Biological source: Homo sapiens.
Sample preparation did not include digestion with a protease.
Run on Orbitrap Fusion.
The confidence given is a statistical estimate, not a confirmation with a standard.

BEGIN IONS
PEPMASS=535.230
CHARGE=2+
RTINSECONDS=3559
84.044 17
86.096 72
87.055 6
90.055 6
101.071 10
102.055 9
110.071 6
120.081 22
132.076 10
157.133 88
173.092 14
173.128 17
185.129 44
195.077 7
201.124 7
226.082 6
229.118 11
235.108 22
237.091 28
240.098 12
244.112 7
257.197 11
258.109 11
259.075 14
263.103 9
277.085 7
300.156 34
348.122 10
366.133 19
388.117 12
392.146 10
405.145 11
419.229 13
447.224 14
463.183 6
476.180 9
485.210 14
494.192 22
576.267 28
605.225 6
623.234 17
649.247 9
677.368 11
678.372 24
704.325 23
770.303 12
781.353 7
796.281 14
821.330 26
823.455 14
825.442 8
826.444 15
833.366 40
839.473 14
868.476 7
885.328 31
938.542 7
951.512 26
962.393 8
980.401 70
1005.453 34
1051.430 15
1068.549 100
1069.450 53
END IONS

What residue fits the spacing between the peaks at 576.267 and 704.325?
Here the gap is 128.058, a match for glutamine (Q) with its residue mass of 128.059.

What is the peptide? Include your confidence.
ALDFEQEM[+15.9949]A
P(correct): 0.99

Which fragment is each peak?
84.044 = immonium E-H2O | 86.096 = immonium L/I | 90.055 = y1 | 101.071 = immonium Q | 102.055 = immonium E | 120.081 = immonium F | 157.133 = a2 | 173.092 = y2-CH4SO | 185.129 = b2 | 201.124 = internal LD-CO | 229.118 = internal LD | 235.108 = internal DF-CO | 237.091 = y2 | 240.098 = internal EQ-H2O | 258.109 = internal EQ | 259.075 = internal EM[+15.9949]-H2O | 263.103 = internal DF | 277.085 = internal EM[+15.9949] | 300.156 = b3 | 348.122 = y3-H2O | 366.133 = y3 | 392.146 = internal DFE | 405.145 = internal QEM[+15.9949] | 419.229 = a4 | 447.224 = b4 | 476.180 = y4-H2O | 494.192 = y4 | 576.267 = b5 | 605.225 = y5-H2O | 623.234 = y5 | 704.325 = b6 | 770.303 = y6 | 821.330 = y7-CH4SO | 833.366 = b7 | 885.328 = y7 | 962.393 = b8-H2O | 980.401 = b8 | 1069.450 = prec